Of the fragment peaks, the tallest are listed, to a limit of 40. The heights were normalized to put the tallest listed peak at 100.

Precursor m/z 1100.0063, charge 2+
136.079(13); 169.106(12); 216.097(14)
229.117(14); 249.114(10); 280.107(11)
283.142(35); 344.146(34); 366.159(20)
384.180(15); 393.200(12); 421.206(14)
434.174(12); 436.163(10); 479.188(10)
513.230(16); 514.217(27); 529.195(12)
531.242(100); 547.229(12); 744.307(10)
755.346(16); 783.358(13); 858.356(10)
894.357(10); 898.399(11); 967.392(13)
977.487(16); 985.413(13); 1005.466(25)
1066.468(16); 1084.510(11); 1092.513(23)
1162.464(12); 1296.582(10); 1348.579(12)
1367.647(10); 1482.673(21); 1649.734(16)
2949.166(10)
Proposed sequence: LDDLQPWHSFGADSVPANTE
Confidence in the match: 0.90
Chemical formula: C97H139N25O34
Calculated monoisotopic mass: 2197.9916 Da
Precursor mass error: +2.9 ppm
Share of listed intensity explained: 51%
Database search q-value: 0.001
Protein: Amyloid-beta precursor protein (APP, P05067)
Position in protein: 615-634
Species: Homo sapiens
Observed mass: 2197.998 Da
Peak labels:
216.10,NT internal
229.12,b(2)
283.14,PAN internal
344.15,b(3)
513.23,y(5)-H2O
514.22,y(5)-NH3
531.24,y(5)
977.49,a(8)
1005.47,b(8)
1092.51,b(9)
1296.58,b(11)
1367.65,b(12)
1482.67,b(13)

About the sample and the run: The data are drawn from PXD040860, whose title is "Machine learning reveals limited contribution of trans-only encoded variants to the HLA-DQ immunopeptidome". Species sampled: Homo sapiens. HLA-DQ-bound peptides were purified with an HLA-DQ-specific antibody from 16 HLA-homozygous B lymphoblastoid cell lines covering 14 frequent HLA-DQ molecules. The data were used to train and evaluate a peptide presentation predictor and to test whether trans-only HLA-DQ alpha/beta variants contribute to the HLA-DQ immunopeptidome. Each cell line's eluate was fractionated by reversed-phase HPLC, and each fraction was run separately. Experimental condition: run type: fraction series; strain: IHW09093; material: HLA-homozygous B lymphoblastoid cells; medium: RPMI with 15% fetal bovine serum and sodium pyruvate; extract: HLA-DQ-bound peptides (SPVL3 antibody affinity eluate); fraction: RP-HPLC fraction 23. No enzymatic digestion preceded the measurement of these peptides. Which instrument? TripleTOF 5600.